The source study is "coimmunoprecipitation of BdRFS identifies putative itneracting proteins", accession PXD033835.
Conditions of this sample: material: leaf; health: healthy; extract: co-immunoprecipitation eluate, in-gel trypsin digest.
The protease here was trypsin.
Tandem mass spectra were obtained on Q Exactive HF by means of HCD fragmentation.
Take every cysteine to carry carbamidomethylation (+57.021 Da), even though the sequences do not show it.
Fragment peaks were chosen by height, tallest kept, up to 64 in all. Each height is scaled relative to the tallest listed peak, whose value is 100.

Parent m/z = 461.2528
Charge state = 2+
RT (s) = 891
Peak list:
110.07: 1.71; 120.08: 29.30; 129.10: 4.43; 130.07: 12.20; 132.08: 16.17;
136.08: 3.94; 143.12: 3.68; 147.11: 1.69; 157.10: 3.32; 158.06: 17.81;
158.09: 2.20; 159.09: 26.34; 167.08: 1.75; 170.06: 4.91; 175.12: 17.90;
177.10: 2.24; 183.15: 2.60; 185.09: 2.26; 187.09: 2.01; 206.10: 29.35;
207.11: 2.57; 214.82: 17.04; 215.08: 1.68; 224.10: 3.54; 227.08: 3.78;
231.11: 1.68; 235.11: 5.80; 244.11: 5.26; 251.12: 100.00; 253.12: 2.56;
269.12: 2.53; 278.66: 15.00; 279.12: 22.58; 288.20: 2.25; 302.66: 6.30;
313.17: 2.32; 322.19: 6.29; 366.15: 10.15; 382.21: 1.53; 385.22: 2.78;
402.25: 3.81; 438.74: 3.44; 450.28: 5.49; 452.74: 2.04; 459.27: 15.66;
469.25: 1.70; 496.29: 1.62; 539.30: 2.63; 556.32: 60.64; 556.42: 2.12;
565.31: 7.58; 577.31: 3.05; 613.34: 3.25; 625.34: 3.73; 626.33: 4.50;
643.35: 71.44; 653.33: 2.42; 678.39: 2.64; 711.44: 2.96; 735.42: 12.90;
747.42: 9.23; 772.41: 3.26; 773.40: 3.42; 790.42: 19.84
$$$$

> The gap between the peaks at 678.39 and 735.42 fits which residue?
Observed 57.03, residue mass 57.02, matched to glycine (G).

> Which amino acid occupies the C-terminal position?
Arginine [R].

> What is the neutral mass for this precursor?
920.491 Da. Working: subtract the proton mass 1.00728 from the m/z, then multiply by 2.

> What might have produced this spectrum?
WGIDKFR, probability 99%

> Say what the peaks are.
120.08 is imm. F; 159.09 is imm. W; 175.12 is y1; 735.42 is y6; 565.31 is y4; 322.19 is y2; 450.28 is y3; 244.11 is b2; 678.39 is y5; 158.09 is y1-17; 452.74 is precursor-17^2
Probably co-isolated: MFSPGNLR (2+), giving 279.12 is b2; 288.20 is y2; 366.15 is b3; 402.25 is y3; 459.27 is y4; 556.32 is y5; 643.35 is y6; 790.42 is y7